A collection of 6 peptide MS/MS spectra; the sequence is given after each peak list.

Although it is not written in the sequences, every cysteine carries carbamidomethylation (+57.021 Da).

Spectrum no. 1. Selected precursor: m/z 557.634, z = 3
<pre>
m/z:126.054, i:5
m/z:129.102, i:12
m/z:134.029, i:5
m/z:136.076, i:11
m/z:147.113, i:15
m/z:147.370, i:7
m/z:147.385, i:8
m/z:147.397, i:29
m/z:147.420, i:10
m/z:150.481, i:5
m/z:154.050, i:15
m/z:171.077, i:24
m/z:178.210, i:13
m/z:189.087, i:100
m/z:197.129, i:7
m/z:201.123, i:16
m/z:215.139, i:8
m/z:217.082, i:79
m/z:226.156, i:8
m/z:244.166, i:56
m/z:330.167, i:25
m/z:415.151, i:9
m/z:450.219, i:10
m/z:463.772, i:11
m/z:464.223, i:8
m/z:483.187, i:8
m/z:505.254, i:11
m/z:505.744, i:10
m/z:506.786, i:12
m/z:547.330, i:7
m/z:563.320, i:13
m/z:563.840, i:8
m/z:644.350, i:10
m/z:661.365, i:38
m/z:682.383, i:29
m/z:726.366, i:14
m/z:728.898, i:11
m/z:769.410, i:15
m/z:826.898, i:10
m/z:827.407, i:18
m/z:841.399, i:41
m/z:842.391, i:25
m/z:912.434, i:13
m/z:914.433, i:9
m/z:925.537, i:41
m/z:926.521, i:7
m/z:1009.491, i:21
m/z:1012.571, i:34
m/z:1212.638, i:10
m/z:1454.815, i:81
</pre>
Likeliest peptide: SESEIISPVKEEVPK
Estimated confidence: 0.90
Not ruled out: n/a
Backbone bonds with an ion: 5 of 14
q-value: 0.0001
Protein match: Nesprin-1-like isoform X1 (LOC113497210, A0A7E5VVT2)
Location: 9437-9451
Species: Trichoplusia ni
Labelled peaks:
<pre>
m/z:126.054, i:5, ann:unassigned
m/z:129.102, i:12, ann:y1-H2O
m/z:134.029, i:5, ann:unassigned
m/z:136.076, i:11, ann:unassigned
m/z:147.113, i:15, ann:y1
m/z:147.370, i:7, ann:unassigned
m/z:147.385, i:8, ann:unassigned
m/z:147.397, i:29, ann:unassigned
m/z:147.420, i:10, ann:unassigned
m/z:150.481, i:5, ann:unassigned
m/z:154.050, i:15, ann:unassigned
m/z:171.077, i:24, ann:unassigned
m/z:178.210, i:13, ann:unassigned
m/z:189.087, i:100, ann:a2
m/z:197.129, i:7, ann:int(PV)
m/z:201.123, i:16, ann:int(IS)
m/z:215.139, i:8, ann:unassigned
m/z:217.082, i:79, ann:b2
m/z:226.156, i:8, ann:y2-H2O
m/z:244.166, i:56, ann:y2
m/z:330.167, i:25, ann:int(SEI)
m/z:415.151, i:9, ann:b4-H2O
m/z:450.219, i:10, ann:unassigned
m/z:463.772, i:11, ann:unassigned
m/z:464.223, i:8, ann:unassigned
m/z:483.187, i:8, ann:unassigned
m/z:505.254, i:11, ann:unassigned
m/z:505.744, i:10, ann:unassigned
m/z:506.786, i:12, ann:y9^2
m/z:547.330, i:7, ann:unassigned
m/z:563.320, i:13, ann:unassigned
m/z:563.840, i:8, ann:unassigned
m/z:644.350, i:10, ann:unassigned
m/z:661.365, i:38, ann:unassigned
m/z:682.383, i:29, ann:int(PVKEEV)
m/z:726.366, i:14, ann:unassigned
m/z:728.898, i:11, ann:unassigned
m/z:769.410, i:15, ann:unassigned
m/z:826.898, i:10, ann:unassigned
m/z:827.407, i:18, ann:unassigned
m/z:841.399, i:41, ann:unassigned
m/z:842.391, i:25, ann:unassigned
m/z:912.434, i:13, ann:unassigned
m/z:914.433, i:9, ann:unassigned
m/z:925.537, i:41, ann:y8
m/z:926.521, i:7, ann:unassigned
m/z:1009.491, i:21, ann:unassigned
m/z:1012.571, i:34, ann:y9
m/z:1212.638, i:10, ann:unassigned
m/z:1454.815, i:81, ann:y13
</pre>

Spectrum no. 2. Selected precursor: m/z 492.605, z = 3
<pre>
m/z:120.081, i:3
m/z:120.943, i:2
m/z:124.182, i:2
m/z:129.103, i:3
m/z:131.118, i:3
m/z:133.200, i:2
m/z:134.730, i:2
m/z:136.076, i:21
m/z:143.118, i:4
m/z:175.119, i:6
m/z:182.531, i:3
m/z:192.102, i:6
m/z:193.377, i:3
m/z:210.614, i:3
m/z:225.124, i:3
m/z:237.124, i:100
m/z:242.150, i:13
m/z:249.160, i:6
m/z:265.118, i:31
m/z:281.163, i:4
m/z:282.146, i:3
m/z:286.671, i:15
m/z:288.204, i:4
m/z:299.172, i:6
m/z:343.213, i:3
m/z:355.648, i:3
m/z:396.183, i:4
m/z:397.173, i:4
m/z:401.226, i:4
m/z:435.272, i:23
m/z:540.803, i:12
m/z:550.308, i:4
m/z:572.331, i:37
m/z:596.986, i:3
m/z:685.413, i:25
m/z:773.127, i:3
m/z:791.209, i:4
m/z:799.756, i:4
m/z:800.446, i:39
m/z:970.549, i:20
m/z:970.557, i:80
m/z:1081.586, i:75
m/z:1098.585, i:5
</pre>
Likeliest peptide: TYIQGLDIHFIR
Estimated confidence: 0.99
Not ruled out: n/a
Backbone bonds with an ion: 8 of 11
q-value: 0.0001
Labelled peaks:
<pre>
m/z:120.081, i:3, ann:imm F
m/z:120.943, i:2, ann:unassigned
m/z:124.182, i:2, ann:unassigned
m/z:129.103, i:3, ann:unassigned
m/z:131.118, i:3, ann:unassigned
m/z:133.200, i:2, ann:unassigned
m/z:134.730, i:2, ann:unassigned
m/z:136.076, i:21, ann:imm Y
m/z:143.118, i:4, ann:unassigned
m/z:175.119, i:6, ann:y1
m/z:182.531, i:3, ann:unassigned
m/z:192.102, i:6, ann:unassigned
m/z:193.377, i:3, ann:unassigned
m/z:210.614, i:3, ann:unassigned
m/z:225.124, i:3, ann:unassigned
m/z:237.124, i:100, ann:a2
m/z:242.150, i:13, ann:int(IQ)
m/z:249.160, i:6, ann:unassigned
m/z:265.118, i:31, ann:b2
m/z:281.163, i:4, ann:unassigned
m/z:282.146, i:3, ann:unassigned
m/z:286.671, i:15, ann:y4^2
m/z:288.204, i:4, ann:y2
m/z:299.172, i:6, ann:int(IQG)
m/z:343.213, i:3, ann:y5^2
m/z:355.648, i:3, ann:unassigned
m/z:396.183, i:4, ann:unassigned
m/z:397.173, i:4, ann:unassigned
m/z:401.226, i:4, ann:unassigned
m/z:435.272, i:23, ann:y3
m/z:540.803, i:12, ann:y9-H2O^2
m/z:550.308, i:4, ann:unassigned
m/z:572.331, i:37, ann:y4
m/z:596.986, i:3, ann:unassigned
m/z:685.413, i:25, ann:y5
m/z:773.127, i:3, ann:unassigned
m/z:791.209, i:4, ann:unassigned
m/z:799.756, i:4, ann:unassigned
m/z:800.446, i:39, ann:y6
m/z:970.549, i:20, ann:y8
m/z:970.557, i:80, ann:unassigned
m/z:1081.586, i:75, ann:y9-NH3
m/z:1098.585, i:5, ann:unassigned
</pre>

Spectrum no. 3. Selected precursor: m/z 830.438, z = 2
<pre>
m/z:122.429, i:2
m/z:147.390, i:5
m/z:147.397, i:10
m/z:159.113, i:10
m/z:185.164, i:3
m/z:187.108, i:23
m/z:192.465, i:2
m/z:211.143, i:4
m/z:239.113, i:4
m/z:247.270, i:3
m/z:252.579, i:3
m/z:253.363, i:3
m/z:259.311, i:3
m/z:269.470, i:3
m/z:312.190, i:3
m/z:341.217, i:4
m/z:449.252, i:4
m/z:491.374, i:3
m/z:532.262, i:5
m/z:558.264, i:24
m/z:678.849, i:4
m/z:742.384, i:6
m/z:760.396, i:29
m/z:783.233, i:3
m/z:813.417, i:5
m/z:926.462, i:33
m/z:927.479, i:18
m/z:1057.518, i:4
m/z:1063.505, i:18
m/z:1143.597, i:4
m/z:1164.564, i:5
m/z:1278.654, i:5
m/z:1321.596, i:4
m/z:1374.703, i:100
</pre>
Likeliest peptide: SVVPLTHPVRPEDVD
Estimated confidence: 0.90
Not ruled out: n/a
Backbone bonds with an ion: 5 of 14
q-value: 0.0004
Protein match: N-alpha-acetyltransferase 20 (LOC113496070, A0A7E5VRR8)
Location: 159-173
Species: Trichoplusia ni
Labelled peaks:
<pre>
m/z:122.429, i:2, ann:unassigned
m/z:147.390, i:5, ann:unassigned
m/z:147.397, i:10, ann:unassigned
m/z:159.113, i:10, ann:a2
m/z:185.164, i:3, ann:unassigned
m/z:187.108, i:23, ann:b2
m/z:192.465, i:2, ann:unassigned
m/z:211.143, i:4, ann:int(PL)
m/z:239.113, i:4, ann:int(TH)
m/z:247.270, i:3, ann:unassigned
m/z:252.579, i:3, ann:unassigned
m/z:253.363, i:3, ann:unassigned
m/z:259.311, i:3, ann:unassigned
m/z:269.470, i:3, ann:unassigned
m/z:312.190, i:3, ann:int(PLT)
m/z:341.217, i:4, ann:unassigned
m/z:449.252, i:4, ann:int(PLTH)
m/z:491.374, i:3, ann:unassigned
m/z:532.262, i:5, ann:y9^2
m/z:558.264, i:24, ann:unassigned
m/z:678.849, i:4, ann:y12-H2O^2
m/z:742.384, i:6, ann:unassigned
m/z:760.396, i:29, ann:unassigned
m/z:783.233, i:3, ann:unassigned
m/z:813.417, i:5, ann:unassigned
m/z:926.462, i:33, ann:y8
m/z:927.479, i:18, ann:unassigned
m/z:1057.518, i:4, ann:unassigned
m/z:1063.505, i:18, ann:y9
m/z:1143.597, i:4, ann:unassigned
m/z:1164.564, i:5, ann:y10
m/z:1278.654, i:5, ann:unassigned
m/z:1321.596, i:4, ann:unassigned
m/z:1374.703, i:100, ann:y12
</pre>

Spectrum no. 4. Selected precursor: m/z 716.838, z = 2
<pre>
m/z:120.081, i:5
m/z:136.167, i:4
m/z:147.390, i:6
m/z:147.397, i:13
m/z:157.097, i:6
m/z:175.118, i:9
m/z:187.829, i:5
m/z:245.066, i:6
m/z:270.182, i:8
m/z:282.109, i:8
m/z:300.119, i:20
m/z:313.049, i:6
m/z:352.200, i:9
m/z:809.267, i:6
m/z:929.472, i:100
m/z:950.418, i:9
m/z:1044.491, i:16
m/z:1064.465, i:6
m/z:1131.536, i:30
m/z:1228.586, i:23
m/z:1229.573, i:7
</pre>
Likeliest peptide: GFPSDPTDEQLAR
Estimated confidence: 0.90
Not ruled out: n/a
Backbone bonds with an ion: 5 of 12
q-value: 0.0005
Protein match: Uncharacterized protein LOC113509034 isoform X3 (LOC113509034, A0A7E5X655)
Location: 1051-1063
Species: Trichoplusia ni
Labelled peaks:
<pre>
m/z:120.081, i:5, ann:imm F
m/z:136.167, i:4, ann:unassigned
m/z:147.390, i:6, ann:unassigned
m/z:147.397, i:13, ann:unassigned
m/z:157.097, i:6, ann:unassigned
m/z:175.118, i:9, ann:y1
m/z:187.829, i:5, ann:unassigned
m/z:245.066, i:6, ann:unassigned
m/z:270.182, i:8, ann:unassigned
m/z:282.109, i:8, ann:int(PSD-H2O)
m/z:300.119, i:20, ann:int(PSD)
m/z:313.049, i:6, ann:unassigned
m/z:352.200, i:9, ann:unassigned
m/z:809.267, i:6, ann:unassigned
m/z:929.472, i:100, ann:y8
m/z:950.418, i:9, ann:unassigned
m/z:1044.491, i:16, ann:y9
m/z:1064.465, i:6, ann:unassigned
m/z:1131.536, i:30, ann:y10
m/z:1228.586, i:23, ann:y11
m/z:1229.573, i:7, ann:unassigned
</pre>

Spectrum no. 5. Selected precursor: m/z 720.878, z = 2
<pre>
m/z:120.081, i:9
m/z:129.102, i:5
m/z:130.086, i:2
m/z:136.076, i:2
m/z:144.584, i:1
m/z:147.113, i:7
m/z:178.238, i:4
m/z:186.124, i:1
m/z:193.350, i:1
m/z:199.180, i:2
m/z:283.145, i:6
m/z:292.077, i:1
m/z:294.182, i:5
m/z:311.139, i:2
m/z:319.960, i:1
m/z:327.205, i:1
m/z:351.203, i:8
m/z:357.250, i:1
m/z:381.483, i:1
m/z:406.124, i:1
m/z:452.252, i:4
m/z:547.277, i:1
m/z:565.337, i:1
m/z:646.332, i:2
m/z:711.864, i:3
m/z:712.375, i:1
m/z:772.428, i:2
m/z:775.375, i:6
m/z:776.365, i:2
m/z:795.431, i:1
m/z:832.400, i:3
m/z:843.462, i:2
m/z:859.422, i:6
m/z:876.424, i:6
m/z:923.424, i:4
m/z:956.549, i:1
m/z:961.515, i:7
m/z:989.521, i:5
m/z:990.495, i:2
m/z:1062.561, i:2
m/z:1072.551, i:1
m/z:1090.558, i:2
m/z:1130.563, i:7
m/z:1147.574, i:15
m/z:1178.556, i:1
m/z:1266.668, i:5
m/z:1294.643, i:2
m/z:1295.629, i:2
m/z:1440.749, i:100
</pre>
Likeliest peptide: GRGEFVETLTGFK
Estimated confidence: 0.99
Not ruled out: n/a
Backbone bonds with an ion: 7 of 12
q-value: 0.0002
Labelled peaks:
<pre>
m/z:120.081, i:9, ann:imm F
m/z:129.102, i:5, ann:y1-H2O
m/z:130.086, i:2, ann:y1-NH3
m/z:136.076, i:2, ann:unassigned
m/z:144.584, i:1, ann:unassigned
m/z:147.113, i:7, ann:y1
m/z:178.238, i:4, ann:unassigned
m/z:186.124, i:1, ann:unassigned
m/z:193.350, i:1, ann:unassigned
m/z:199.180, i:2, ann:unassigned
m/z:283.145, i:6, ann:unassigned
m/z:292.077, i:1, ann:unassigned
m/z:294.182, i:5, ann:y2
m/z:311.139, i:2, ann:unassigned
m/z:319.960, i:1, ann:unassigned
m/z:327.205, i:1, ann:unassigned
m/z:351.203, i:8, ann:y3
m/z:357.250, i:1, ann:unassigned
m/z:381.483, i:1, ann:unassigned
m/z:406.124, i:1, ann:unassigned
m/z:452.252, i:4, ann:y4
m/z:547.277, i:1, ann:unassigned
m/z:565.337, i:1, ann:y5
m/z:646.332, i:2, ann:b6
m/z:711.864, i:3, ann:unassigned
m/z:712.375, i:1, ann:parent-NH3^2
m/z:772.428, i:2, ann:unassigned
m/z:775.375, i:6, ann:b7
m/z:776.365, i:2, ann:unassigned
m/z:795.431, i:1, ann:y7
m/z:832.400, i:3, ann:unassigned
m/z:843.462, i:2, ann:unassigned
m/z:859.422, i:6, ann:unassigned
m/z:876.424, i:6, ann:b8
m/z:923.424, i:4, ann:unassigned
m/z:956.549, i:1, ann:unassigned
m/z:961.515, i:7, ann:unassigned
m/z:989.521, i:5, ann:unassigned
m/z:990.495, i:2, ann:unassigned
m/z:1062.561, i:2, ann:a10
m/z:1072.551, i:1, ann:b10-H2O
m/z:1090.558, i:2, ann:b10
m/z:1130.563, i:7, ann:b11-NH3
m/z:1147.574, i:15, ann:b11
m/z:1178.556, i:1, ann:unassigned
m/z:1266.668, i:5, ann:unassigned
m/z:1294.643, i:2, ann:b12
m/z:1295.629, i:2, ann:unassigned
m/z:1440.749, i:100, ann:parent
</pre>

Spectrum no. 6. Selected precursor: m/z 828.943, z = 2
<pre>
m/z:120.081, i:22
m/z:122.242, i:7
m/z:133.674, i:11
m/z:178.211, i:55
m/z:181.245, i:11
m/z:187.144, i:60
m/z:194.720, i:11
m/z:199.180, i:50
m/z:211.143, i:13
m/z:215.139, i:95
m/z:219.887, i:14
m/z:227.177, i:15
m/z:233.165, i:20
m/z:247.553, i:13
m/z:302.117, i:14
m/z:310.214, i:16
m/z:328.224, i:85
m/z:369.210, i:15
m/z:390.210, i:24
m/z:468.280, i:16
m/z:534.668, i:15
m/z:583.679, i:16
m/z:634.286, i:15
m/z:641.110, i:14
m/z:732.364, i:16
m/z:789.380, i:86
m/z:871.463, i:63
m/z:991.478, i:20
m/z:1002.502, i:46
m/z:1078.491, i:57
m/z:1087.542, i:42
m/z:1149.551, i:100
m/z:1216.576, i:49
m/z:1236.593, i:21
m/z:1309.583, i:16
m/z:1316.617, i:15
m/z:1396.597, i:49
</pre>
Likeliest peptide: TILIEDTPSNNVNVK
Estimated confidence: 0.90
Not ruled out: n/a
Backbone bonds with an ion: 5 of 14
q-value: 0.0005
Protein match: Uncharacterized protein LOC113494233 isoform X1 (LOC113494233, A0A7E5VJ24)
Location: 1197-1211
Species: Trichoplusia ni
Labelled peaks:
<pre>
m/z:120.081, i:22, ann:unassigned
m/z:122.242, i:7, ann:unassigned
m/z:133.674, i:11, ann:unassigned
m/z:178.211, i:55, ann:unassigned
m/z:181.245, i:11, ann:unassigned
m/z:187.144, i:60, ann:a2
m/z:194.720, i:11, ann:unassigned
m/z:199.180, i:50, ann:unassigned
m/z:211.143, i:13, ann:unassigned
m/z:215.139, i:95, ann:b2
m/z:219.887, i:14, ann:unassigned
m/z:227.177, i:15, ann:unassigned
m/z:233.165, i:20, ann:unassigned
m/z:247.553, i:13, ann:unassigned
m/z:302.117, i:14, ann:unassigned
m/z:310.214, i:16, ann:b3-H2O
m/z:328.224, i:85, ann:b3
m/z:369.210, i:15, ann:unassigned
m/z:390.210, i:24, ann:unassigned
m/z:468.280, i:16, ann:unassigned
m/z:534.668, i:15, ann:unassigned
m/z:583.679, i:16, ann:unassigned
m/z:634.286, i:15, ann:unassigned
m/z:641.110, i:14, ann:unassigned
m/z:732.364, i:16, ann:unassigned
m/z:789.380, i:86, ann:unassigned
m/z:871.463, i:63, ann:y8
m/z:991.478, i:20, ann:unassigned
m/z:1002.502, i:46, ann:unassigned
m/z:1078.491, i:57, ann:unassigned
m/z:1087.542, i:42, ann:y10
m/z:1149.551, i:100, ann:unassigned
m/z:1216.576, i:49, ann:y11
m/z:1236.593, i:21, ann:unassigned
m/z:1309.583, i:16, ann:unassigned
m/z:1316.617, i:15, ann:unassigned
m/z:1396.597, i:49, ann:unassigned
</pre>

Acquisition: Organisms in this study: Spodoptera frugiperda and Trichoplusia ni. Proteolytic enzyme: trypsin. Where isotope peaks gave a fragment's charge, it was converted to its singly charged m/z.